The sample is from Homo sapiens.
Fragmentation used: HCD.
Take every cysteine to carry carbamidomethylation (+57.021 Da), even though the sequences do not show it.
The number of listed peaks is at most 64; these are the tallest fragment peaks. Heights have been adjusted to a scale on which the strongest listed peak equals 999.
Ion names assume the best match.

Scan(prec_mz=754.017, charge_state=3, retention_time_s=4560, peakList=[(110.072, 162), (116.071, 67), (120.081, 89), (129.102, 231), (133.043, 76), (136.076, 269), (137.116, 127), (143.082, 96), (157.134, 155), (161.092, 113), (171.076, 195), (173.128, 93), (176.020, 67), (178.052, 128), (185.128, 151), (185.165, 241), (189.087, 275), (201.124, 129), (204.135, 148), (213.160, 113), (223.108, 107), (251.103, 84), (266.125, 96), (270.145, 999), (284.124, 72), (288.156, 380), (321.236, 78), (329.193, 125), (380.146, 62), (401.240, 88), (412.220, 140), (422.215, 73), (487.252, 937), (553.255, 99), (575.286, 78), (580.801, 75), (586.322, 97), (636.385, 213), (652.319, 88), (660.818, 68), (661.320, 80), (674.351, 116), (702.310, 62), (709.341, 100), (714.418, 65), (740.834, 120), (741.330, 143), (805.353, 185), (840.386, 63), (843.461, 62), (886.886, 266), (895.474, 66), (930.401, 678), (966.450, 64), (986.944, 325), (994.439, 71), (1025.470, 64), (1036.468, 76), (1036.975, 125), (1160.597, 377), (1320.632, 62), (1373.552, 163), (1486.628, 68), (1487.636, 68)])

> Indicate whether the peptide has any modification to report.
Modifications to report: none.

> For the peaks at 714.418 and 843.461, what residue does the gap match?
Subtraction gives 129.043, which matches the residue mass of glutamate (E) (129.043).

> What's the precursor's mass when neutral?
The calculation (m/z − 1.00728) × 3 returns 2259.029 Da.

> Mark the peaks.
{"b3-H2O": 270.15, "y5": 487.25, "y16²⁺": 930.40, "b3": 288.16, "y11": 1160.60, "y17²⁺": 986.94, "b2": 189.09, "Imm-Y": 136.08, "y15²⁺": 886.89, "int. VI-CO": 185.17, "b2-H2O": 171.08, "y14²⁺": 805.35, "y2": 204.14, "y13²⁺ M+1": 741.33, "int. PGEK": 412.22, "int. TV": 201.12, "y13²⁺": 740.83, "int. PGYEKV": 674.35, "int. VI": 213.16, "a2": 161.09, "int. SY-CO": 223.11, "y6": 586.32, "int. TV-CO": 173.13, "b4": 401.24, "int. SY": 251.10, "y12²⁺ M+1": 661.32, "int. PGYEK": 575.29, "Imm-C(cam)": 133.04, "y11²⁺": 580.80, "int. PGE": 284.12, "y12²⁺": 660.82, "y7": 714.42, "y8": 843.46, "int. SYE": 380.15, "y12": 1320.63}

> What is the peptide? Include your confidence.
1. STVISYECCPGYEKVPGEKG: very strong

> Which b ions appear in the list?
b2, b3 and b4.

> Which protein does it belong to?
Transforming growth factor-beta-induced protein ig-h3 (TGFBI, Q15582), residues 77 to 96.

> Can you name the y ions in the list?
y2, y5, y6, y7, y8, y11, y12, y13, y14, y15, y16 and y17.